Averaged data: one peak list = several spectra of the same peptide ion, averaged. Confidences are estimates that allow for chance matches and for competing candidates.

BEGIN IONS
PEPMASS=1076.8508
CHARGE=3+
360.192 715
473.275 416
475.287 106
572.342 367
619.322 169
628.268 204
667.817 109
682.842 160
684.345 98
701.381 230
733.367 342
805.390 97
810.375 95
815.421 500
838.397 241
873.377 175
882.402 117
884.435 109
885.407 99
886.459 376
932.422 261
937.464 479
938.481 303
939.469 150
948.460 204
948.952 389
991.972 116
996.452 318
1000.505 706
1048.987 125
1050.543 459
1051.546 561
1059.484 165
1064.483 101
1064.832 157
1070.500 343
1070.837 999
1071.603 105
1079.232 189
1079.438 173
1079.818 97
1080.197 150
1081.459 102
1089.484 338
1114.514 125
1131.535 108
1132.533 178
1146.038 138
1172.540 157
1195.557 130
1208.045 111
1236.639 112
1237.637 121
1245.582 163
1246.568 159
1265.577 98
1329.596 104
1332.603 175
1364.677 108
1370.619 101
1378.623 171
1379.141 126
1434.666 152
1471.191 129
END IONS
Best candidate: LDDHFPLVIWQTGSGTQ[Deamidated]SNMNANEVIANR, 70% or LDDHFPLVIWQTGSGTQSN[Deamidated]MNANEVIANR, 25%
Annotated peaks, assuming the first:
360.192	y3+
473.275	y4+
572.342	y5+
628.268	b5+
682.842	b11++
684.345	y6-NH3+
701.381	y6+
733.367	b12++
805.390	b14++
810.375	y15++
815.421	y7+
838.397	b7+
873.377	y17-H2O++
882.402	y17++
884.435	b16++
886.459	y8+
937.464	b8+
938.481	b8+ 13C
939.469	b8+ 13C2
948.952	b17++
1000.505	y9+
1050.543	b9+
1051.546	b9+ 13C
1070.837	precursor-H2O+++
1081.459	y20-NH3++
1114.514	y10-NH3+
1131.535	y10+
1236.639	b10+
1237.637	b10+ 13C
1245.582	y11+
1246.568	y11+ 13C
1332.603	y12+
1364.677	b11+
1378.623	b25++
1379.141	b25++ 13C
1434.666	y26-NH3++

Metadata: This one is from Zea mays. Fragmentation used: CID.